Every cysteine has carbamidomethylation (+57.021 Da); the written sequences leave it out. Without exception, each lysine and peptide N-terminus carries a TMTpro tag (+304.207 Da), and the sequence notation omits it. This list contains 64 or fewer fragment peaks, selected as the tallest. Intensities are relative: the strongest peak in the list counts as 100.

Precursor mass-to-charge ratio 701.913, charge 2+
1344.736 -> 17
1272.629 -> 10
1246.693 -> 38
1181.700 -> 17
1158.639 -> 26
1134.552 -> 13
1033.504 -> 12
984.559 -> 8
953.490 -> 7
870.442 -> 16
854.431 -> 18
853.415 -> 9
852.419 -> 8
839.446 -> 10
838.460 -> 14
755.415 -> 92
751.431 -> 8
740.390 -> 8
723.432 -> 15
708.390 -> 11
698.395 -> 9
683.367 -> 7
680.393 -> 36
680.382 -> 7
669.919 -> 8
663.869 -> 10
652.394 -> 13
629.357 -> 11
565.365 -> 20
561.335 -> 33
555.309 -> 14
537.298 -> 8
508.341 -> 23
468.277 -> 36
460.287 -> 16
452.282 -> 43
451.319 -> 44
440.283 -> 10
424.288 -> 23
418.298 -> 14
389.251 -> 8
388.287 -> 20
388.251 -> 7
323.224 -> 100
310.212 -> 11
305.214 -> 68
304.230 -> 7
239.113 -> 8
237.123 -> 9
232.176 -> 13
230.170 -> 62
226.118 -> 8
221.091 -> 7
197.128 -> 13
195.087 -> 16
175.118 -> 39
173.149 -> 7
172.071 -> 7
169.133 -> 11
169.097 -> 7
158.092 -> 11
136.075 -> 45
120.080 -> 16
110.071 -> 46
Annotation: cleaved tag at 305.21, y1 at 451.32, b1 at 452.28, b3 at 680.39, a1 at 424.29, b2 at 565.37, immonium F at 120.08, y4 at 723.43, b5 at 838.46, y3 at 652.39, b4 at 751.43
Ranked matches:
1) FIDASNK, 99%
PTMs: only the fixed ones | Chemical formula: C51[13C]14H105N11[15N]4O18 | Monoisotopic mass: 1401.8113 Da | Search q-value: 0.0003 | Precursor neutral mass: 1401.811 Da | Residues the ladder does not order: none

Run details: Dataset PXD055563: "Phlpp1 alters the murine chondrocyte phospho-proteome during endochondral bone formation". organism=Mus musculus. Experimental condition: material: chondrocytes; extract: total protein (unenriched); fraction: 01. The digestion used trypsin. The instrument was Orbitrap Fusion Lumos.